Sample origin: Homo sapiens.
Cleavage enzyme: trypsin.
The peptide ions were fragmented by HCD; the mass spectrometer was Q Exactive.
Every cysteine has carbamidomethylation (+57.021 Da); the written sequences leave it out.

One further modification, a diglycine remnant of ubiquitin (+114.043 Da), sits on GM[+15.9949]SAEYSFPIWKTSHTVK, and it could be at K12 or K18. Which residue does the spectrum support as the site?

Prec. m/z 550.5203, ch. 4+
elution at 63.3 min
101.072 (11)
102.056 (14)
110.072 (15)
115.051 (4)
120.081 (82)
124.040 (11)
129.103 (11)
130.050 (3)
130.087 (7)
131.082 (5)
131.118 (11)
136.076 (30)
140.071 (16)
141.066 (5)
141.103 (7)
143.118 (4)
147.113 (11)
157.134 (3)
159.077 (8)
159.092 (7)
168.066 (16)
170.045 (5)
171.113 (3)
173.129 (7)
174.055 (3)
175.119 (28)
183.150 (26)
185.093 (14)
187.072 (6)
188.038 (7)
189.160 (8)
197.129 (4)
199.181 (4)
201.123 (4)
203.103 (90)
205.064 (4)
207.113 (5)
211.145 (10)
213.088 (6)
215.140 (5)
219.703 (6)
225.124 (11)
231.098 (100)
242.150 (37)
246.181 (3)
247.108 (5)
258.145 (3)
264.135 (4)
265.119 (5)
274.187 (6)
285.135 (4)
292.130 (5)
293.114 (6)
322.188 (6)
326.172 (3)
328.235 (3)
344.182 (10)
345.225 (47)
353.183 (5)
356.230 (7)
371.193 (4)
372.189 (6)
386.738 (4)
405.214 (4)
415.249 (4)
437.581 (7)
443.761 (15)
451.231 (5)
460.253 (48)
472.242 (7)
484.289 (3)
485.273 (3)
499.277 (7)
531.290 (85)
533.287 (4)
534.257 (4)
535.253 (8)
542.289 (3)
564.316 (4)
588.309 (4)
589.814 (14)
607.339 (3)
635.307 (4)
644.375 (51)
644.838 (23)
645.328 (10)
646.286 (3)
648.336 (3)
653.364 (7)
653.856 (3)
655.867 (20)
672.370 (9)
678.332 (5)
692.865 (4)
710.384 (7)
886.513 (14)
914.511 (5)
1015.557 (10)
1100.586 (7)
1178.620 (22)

Looking at y1 at 147.113, y4 at 484.289 and y6 at 672.370, the match is with K12, not with K18. The modification is placed on K12, which gives GM[+15.9949]SAEYSFPIWK[+114.0429]TSHTVK.

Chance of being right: 0.99
Peaks accounted for:
102.056	imm(E)
110.072	imm(H)
120.081	imm(F)
129.103	y1-H2O
130.087	y1-NH3
136.076	imm(Y)
141.066	b2-CH4SO
147.113	y1
159.092	imm(W)
205.064	b2
246.181	y2
437.581	y10^3+
484.289	y4
542.289	y8-NH3^2+
607.339	y9^2+
655.867	y10^2+
672.370	y6
914.511	y7
1100.586	y8